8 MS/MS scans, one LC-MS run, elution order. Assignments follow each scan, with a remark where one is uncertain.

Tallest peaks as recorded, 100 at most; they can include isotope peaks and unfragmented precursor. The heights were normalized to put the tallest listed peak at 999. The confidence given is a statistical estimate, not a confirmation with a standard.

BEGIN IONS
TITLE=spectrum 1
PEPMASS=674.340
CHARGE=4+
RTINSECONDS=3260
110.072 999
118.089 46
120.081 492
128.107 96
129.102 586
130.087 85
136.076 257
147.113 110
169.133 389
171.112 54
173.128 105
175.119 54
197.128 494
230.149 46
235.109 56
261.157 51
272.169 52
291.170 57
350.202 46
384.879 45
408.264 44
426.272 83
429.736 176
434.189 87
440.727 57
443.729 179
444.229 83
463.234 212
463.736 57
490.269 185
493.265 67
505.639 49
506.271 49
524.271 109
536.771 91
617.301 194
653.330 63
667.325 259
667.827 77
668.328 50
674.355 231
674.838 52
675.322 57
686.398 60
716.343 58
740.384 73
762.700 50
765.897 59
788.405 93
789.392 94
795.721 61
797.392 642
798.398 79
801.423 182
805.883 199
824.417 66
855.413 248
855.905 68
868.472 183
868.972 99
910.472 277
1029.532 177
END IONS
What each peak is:
| m/z | ion |
|---|---|
| 110.072 | immonium H |
| 120.081 | immonium F |
| 136.076 | immonium Y |
| 169.133 | a2 |
| 171.112 | int. GI |
| 175.119 | y1 |
| 197.128 | b2 |
| 235.109 | int. SF |
| 272.169 | y2 |
| 443.729 | b8^2 |
| 444.229 | b8^2 13C |
| 493.265 | b9^2 |
| 506.271 | y4 |
| 524.271 | y9^2 |
| 617.301 | y11^2 |
| 653.330 | y5 |
| 740.384 | y6 |
| 795.721 | y21^3 |
| 797.392 | y7 |
| 798.398 | y7 13C |
| 805.883 | y14^2 |
| 824.417 | b15^2 |
| 855.413 | y15^2 |
| 910.472 | y8 |
| 1029.532 | y9-H2O |
Sequences that fit:
1. [+26.0157]-LGISNHTHVVVYDGEHLGSFYAPR 70%

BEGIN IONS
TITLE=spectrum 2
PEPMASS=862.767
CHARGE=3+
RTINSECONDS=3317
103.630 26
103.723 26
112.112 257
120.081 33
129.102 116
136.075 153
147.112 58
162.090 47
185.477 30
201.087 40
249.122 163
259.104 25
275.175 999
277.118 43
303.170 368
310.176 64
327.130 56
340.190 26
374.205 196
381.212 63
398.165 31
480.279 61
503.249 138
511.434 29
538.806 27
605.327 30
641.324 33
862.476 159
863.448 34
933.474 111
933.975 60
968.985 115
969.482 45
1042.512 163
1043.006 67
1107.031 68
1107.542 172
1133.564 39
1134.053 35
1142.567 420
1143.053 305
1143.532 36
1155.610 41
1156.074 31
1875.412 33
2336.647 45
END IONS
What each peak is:
| m/z | ion |
|---|---|
| 120.081 | immonium F |
| 129.102 | y1-H2O |
| 136.075 | immonium Y |
| 147.112 | y1 |
| 162.090 | a1 |
| 201.087 | int. AE |
| 249.122 | int. EF-CO |
| 275.175 | a2 |
| 277.118 | int. EF |
| 303.170 | b2 |
| 310.176 | y2 |
| 374.205 | b3 |
| 381.212 | y3 |
| 480.279 | y4 |
| 503.249 | b4 |
| 933.474 | y17^2 |
| 933.975 | y17^2 13C |
| 968.985 | y18^2 |
| 969.482 | y18^2 13C |
| 1042.512 | y19^2 |
| 1043.006 | y19^2 13C |
| 1107.031 | y20^2 |
| 1107.542 | y20^2 13C |
| 1133.564 | y21-H2O^2 |
| 1142.567 | y21^2 |
Sequences that fit:
1. [+26.0157]-YLAEFATGNDRKEAAENSLVAYK 35%

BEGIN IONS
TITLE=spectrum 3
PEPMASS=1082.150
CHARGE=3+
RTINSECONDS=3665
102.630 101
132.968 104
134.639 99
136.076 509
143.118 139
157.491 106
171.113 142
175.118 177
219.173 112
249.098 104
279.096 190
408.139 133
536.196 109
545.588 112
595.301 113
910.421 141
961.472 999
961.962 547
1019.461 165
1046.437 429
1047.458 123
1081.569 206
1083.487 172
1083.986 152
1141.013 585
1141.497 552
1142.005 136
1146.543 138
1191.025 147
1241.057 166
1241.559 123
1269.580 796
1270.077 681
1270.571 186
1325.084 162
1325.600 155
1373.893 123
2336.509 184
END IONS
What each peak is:
| m/z | ion |
|---|---|
| 136.076 | immonium Y |
| 143.118 | a2 |
| 171.113 | b2 |
| 175.118 | y1 |
| 279.096 | int. YD |
| 408.139 | int. YDE |
| 536.196 | int. YDEQ |
| 595.301 | y4 |
| 910.421 | y6 |
| 961.472 | y15^2 |
| 1141.013 | y18^2 |
| 1241.057 | y20^2 |
| 1241.559 | y20^2 13C |
| 1269.580 | y21^2 |
| 1270.077 | y21^2 13C |
| 1270.571 | y21^2 13C2 |
| 1325.084 | b23^2 |
Sequences that fit:
1. AVYDEQGTVDEDSPVLTQDRDWEAYWR at M+1 70%
2. AVYDEQ[+0.9840]GTVDEDSPVLTQDRDWEAYWR 10%

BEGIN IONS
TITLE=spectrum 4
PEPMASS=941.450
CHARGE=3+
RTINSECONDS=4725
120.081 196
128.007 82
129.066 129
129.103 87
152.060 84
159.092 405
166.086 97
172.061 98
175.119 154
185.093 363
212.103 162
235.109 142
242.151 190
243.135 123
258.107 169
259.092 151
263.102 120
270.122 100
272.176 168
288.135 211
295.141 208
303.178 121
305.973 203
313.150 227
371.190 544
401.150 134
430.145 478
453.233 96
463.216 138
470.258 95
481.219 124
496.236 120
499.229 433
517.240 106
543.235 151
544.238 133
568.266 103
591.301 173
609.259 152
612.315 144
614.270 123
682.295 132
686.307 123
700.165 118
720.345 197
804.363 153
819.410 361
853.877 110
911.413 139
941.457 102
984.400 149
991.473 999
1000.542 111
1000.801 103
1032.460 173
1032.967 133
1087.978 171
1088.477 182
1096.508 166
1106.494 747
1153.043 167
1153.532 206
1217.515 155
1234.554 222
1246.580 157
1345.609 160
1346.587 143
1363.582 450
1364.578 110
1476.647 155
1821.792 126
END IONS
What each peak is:
| m/z | ion |
|---|---|
| 129.066 | b2 |
| 159.092 | immonium W |
| 175.119 | y1 |
| 212.103 | b3-H2O |
| 242.151 | int. IQ |
| 243.135 | int. EI |
| 258.107 | int. QE |
| 270.122 | int. TW-H2O |
| 288.135 | int. TW |
| 303.178 | y2 |
| 313.150 | b4-H2O |
| 371.190 | int. IQE |
| 463.216 | y3 |
| 470.258 | int. QEIV |
| 496.236 | y8^2 |
| 499.229 | b5-H2O |
| 517.240 | b5 |
| 591.301 | y4 |
| 609.259 | y10-NH3^2 |
| 612.315 | b6-H2O |
| 682.295 | y11^2 |
| 720.345 | y5 |
| 804.363 | y13^2 |
| 819.410 | y6 |
| 911.413 | y15^2 |
| 991.473 | y8 |
| 1032.460 | y17^2 |
| 1032.967 | y17^2 13C |
| 1087.978 | y18-NH3^2 |
| 1088.477 | y18-NH3^2 13C |
| 1096.508 | y18^2 |
| 1106.494 | y9 |
| 1153.043 | y19^2 |
| 1217.515 | y10-NH3 |
| 1234.554 | y10 |
| 1346.587 | y11-NH3 |
| 1363.582 | y11 |
| 1364.578 | y11 13C |
| 1476.647 | y12 |
| 1821.792 | y15 |
Sequences that fit:
1. AGTTWIQEIVDMIEQN[+0.9840]GDVEKC[+57.0215]QR at M+1 90%

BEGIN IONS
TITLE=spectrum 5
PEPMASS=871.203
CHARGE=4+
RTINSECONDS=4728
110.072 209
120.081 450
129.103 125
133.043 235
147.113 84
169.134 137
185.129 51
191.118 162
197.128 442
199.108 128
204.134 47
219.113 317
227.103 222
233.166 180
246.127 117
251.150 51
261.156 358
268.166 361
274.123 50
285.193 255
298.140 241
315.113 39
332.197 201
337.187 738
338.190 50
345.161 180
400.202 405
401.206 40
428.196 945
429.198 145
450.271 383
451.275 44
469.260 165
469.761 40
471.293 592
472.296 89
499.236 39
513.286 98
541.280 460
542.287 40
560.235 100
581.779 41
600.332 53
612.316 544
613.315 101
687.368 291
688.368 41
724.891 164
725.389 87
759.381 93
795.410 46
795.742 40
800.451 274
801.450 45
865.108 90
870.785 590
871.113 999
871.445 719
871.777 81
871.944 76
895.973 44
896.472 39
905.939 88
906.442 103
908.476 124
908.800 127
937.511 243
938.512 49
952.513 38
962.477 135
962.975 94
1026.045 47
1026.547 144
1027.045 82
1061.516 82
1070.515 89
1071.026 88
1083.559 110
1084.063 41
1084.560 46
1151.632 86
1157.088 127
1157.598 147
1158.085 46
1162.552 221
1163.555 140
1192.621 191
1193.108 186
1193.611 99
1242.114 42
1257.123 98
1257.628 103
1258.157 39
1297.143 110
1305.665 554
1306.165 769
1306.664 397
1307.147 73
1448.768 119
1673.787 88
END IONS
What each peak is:
| m/z | ion |
|---|---|
| 110.072 | immonium H |
| 120.081 | immonium F |
| 129.103 | y1-H2O |
| 133.043 | immonium C(cam) |
| 147.113 | y1 |
| 169.134 | a2 |
| 185.129 | int. LA |
| 191.118 | int. AF-CO |
| 197.128 | b2 |
| 199.108 | int. PE-CO |
| 204.134 | y2 |
| 219.113 | int. AF |
| 227.103 | int. PE |
| 246.127 | int. C[+57.0215]L-CO |
| 251.150 | int. LH |
| 261.156 | y3 |
| 268.166 | b3 |
| 274.123 | int. C[+57.0215]L |
| 298.140 | int. PEA |
| 332.197 | int. LAF |
| 345.161 | int. AC[+57.0215]L |
| 400.202 | a4 |
| 401.206 | a4 13C |
| 428.196 | b4 |
| 429.198 | b4 13C |
| 469.260 | y9^2 |
| 469.761 | y9^2 13C |
| 471.293 | y5 |
| 472.296 | y5 13C |
| 513.286 | a5 |
| 541.280 | b5 |
| 542.287 | b5 13C |
| 560.235 | int. PEAFD |
| 600.332 | y6 |
| 612.316 | b6 |
| 613.315 | b6 13C |
| 687.368 | y7 |
| 688.368 | y7 13C |
| 724.891 | y14^2 |
| 725.389 | y14^2 13C |
| 759.381 | b7 |
| 795.410 | y22^3 |
| 795.742 | y22^3 13C |
| 800.451 | y8 |
| 801.450 | y8 13C |
| 895.973 | y17^2 |
| 896.472 | y17^2 13C |
| 908.476 | y25^3 |
| 937.511 | y9 |
| 938.512 | y9 13C |
| 952.513 | y18^2 |
| 1026.045 | y19^2 |
| 1083.559 | y20^2 |
| 1084.063 | y20^2 13C |
| 1084.560 | y20^2 13C2 |
| 1151.632 | y11 |
| 1157.088 | y21^2 |
| 1157.598 | y21^2 13C |
| 1192.621 | y22^2 |
| 1257.123 | y23^2 |
| 1257.628 | y23^2 13C |
| 1297.143 | y24-NH3^2 |
| 1305.665 | y24^2 |
| 1306.165 | y24^2 13C |
| 1306.664 | y24^2 13C2 |
| 1448.768 | y14 |
Sequences that fit:
1. [+26.0157]-LGAC[+57.0215]LAFLPEAFDFIARDPAETLHLSEPLGGK 90%

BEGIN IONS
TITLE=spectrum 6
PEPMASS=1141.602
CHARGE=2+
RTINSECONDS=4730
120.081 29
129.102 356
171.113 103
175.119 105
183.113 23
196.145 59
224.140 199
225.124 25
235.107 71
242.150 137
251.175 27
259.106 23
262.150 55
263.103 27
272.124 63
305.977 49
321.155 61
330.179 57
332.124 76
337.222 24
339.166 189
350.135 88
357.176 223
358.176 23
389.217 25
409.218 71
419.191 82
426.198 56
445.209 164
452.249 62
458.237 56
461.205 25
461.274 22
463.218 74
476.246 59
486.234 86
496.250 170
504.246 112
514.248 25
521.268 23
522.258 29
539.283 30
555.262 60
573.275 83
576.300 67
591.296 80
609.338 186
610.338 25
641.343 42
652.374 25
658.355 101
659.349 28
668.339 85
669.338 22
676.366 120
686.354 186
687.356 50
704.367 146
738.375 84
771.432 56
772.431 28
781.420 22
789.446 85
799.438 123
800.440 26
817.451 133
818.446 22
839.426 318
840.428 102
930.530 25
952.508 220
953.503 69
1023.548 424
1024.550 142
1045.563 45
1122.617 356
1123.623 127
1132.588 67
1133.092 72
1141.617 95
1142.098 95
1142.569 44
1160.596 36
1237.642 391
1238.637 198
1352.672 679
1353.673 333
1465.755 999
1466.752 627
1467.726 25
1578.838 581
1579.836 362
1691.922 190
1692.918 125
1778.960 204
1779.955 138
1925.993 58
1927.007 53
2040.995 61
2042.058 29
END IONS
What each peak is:
| m/z | ion |
|---|---|
| 120.081 | immonium F |
| 171.113 | int. VA |
| 175.119 | y1 |
| 224.140 | b2-H2O |
| 225.124 | b2-NH3 |
| 235.107 | int. FS |
| 242.150 | b2 |
| 262.150 | y2 |
| 263.103 | int. DF |
| 332.124 | int. DFS-H2O |
| 339.166 | b3-H2O |
| 350.135 | int. DFS |
| 357.176 | b3 |
| 358.176 | b3 13C |
| 409.218 | y3 |
| 461.274 | int. FSLI |
| 463.218 | int. DFSL |
| 486.234 | b4-H2O |
| 496.250 | y4 |
| 504.246 | b4 |
| 573.275 | b5-H2O |
| 609.338 | y5 |
| 610.338 | y5 13C |
| 676.366 | a6 |
| 686.354 | b6-H2O |
| 687.356 | b6-H2O 13C |
| 704.367 | b6 |
| 738.375 | y6 |
| 781.420 | y14-NH3^2 |
| 789.446 | a7 |
| 799.438 | b7-H2O |
| 800.440 | b7-H2O 13C |
| 817.451 | b7 |
| 839.426 | y7 |
| 840.428 | y7 13C |
| 930.530 | b8 |
| 952.508 | y8 |
| 953.503 | y8 13C |
| 1023.548 | y9 |
| 1024.550 | y9 13C |
| 1045.563 | b9 |
| 1122.617 | y10 |
| 1123.623 | y10 13C |
| 1132.588 | p-H2O^2 |
| 1133.092 | p-H2O^2 13C |
| 1160.596 | b10 |
| 1237.642 | y11 |
| 1238.637 | y11 13C |
| 1352.672 | y12 |
| 1353.673 | y12 13C |
| 1465.755 | y13 |
| 1466.752 | y13 13C |
| 1578.838 | y14 |
| 1579.836 | y14 13C |
| 1691.922 | y15 |
| 1692.918 | y15 13C |
| 1778.960 | y16 |
| 1779.955 | y16 13C |
| 1925.993 | y17 |
| 1927.007 | y17 13C |
Sequences that fit:
1. [+42.0106]-AKDFSLILDDVAITELSFSR 55%
2. AK[+42.0106]DFSLILDDVAITELSFSR 30%

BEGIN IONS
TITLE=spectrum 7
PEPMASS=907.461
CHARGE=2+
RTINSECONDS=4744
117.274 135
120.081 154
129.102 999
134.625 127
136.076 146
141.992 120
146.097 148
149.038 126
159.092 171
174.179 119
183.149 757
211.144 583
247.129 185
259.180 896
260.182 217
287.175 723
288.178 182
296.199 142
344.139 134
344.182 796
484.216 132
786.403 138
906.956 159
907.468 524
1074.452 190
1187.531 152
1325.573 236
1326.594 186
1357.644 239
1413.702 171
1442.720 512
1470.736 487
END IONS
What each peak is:
| m/z | ion |
|---|---|
| 159.092 | immonium W |
| 247.129 | y2 |
| 344.182 | y3 |
| 1074.452 | b8 |
| 1187.531 | b9 |
| 1357.644 | b11 |
| 1470.736 | b12 |
Sequences that fit:
1. [+42.0106]-RLWDVSC[+57.0215]DLLGLPID 35%

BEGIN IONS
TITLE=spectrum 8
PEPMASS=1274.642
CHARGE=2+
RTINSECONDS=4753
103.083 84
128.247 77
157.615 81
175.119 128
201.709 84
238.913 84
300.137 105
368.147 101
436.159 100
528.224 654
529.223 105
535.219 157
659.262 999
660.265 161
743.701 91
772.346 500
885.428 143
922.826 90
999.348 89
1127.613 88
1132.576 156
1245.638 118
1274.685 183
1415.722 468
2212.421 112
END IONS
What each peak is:
| m/z | ion |
|---|---|
| 175.119 | y1 |
| 300.137 | b2 |
| 528.224 | b4 |
| 529.223 | b4 13C |
| 659.262 | b5 |
| 660.265 | b5 13C |
| 772.346 | b6 |
| 885.428 | b7 |
| 1132.576 | y11 |
| 1415.722 | y14-CH4SO |
Sequences that fit:
1. [+26.0157]-IC[+57.0215]NNMLLAISM[+15.9949]IGTAEAMNLGIR 40%

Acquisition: The sample material stems from Homo sapiens. The sample: run type: fraction series; material: kidney cortex biopsy, pooled; fraction: gel slice 17. The protein sample was treated with trypsin for digestion. Data were collected on Q Exactive HF.